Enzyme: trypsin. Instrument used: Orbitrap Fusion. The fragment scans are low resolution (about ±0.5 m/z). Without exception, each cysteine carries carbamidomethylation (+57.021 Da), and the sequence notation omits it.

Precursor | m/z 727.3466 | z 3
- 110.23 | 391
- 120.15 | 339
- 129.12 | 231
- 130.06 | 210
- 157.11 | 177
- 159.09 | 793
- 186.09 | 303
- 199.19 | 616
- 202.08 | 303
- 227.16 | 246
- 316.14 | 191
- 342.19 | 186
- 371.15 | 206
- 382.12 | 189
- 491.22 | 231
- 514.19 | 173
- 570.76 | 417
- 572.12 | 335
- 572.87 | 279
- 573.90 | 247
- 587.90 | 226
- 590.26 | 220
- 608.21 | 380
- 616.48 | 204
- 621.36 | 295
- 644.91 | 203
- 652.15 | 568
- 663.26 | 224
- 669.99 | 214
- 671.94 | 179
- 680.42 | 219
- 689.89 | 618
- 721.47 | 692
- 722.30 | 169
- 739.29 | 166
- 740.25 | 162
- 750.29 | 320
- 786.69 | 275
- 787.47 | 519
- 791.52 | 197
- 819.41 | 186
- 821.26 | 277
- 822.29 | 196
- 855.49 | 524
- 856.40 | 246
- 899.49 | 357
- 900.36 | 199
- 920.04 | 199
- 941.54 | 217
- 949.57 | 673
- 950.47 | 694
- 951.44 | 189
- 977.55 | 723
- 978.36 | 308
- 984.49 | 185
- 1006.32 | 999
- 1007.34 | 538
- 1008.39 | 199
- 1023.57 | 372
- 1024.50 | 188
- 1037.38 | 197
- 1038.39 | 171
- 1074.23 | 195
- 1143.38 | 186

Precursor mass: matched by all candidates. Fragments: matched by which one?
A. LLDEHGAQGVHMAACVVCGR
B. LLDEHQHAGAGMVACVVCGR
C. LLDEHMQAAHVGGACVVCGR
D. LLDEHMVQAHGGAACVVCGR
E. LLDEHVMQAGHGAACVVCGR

D, sequence LLDEHMVQAHGGAACVVCGR.

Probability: 99%
Peak assignments: 110.23 imm. H; 157.11 y(1)-H2O; 199.19 a(2); 227.16 b(2); 342.19 b(3); 382.12 y(11) 3+; 491.22 y(4); 570.76 y(16) 3+; 572.12 y(11) 2+; 587.90 b(10) 2+; 590.26 y(5); 608.21 b(5) or y(12) 2+; 616.48 b(11) 2+; 644.91 b(12) 2+; 652.15 y(18) 3+; 680.42 b(13) 2+; 689.89 y(19) 3+; 739.29 b(6); 750.29 y(6); 786.69 y(15) 2+ or b(15)-H2O 2+; 821.26 y(7); 855.49 y(16) 2+; 920.04 y(17) 2+; 949.57 y(9); 977.55 y(18) 2+; 1006.32 y(10); 1007.34 y(10) isotope; 1037.38 b(9); 1143.38 y(11)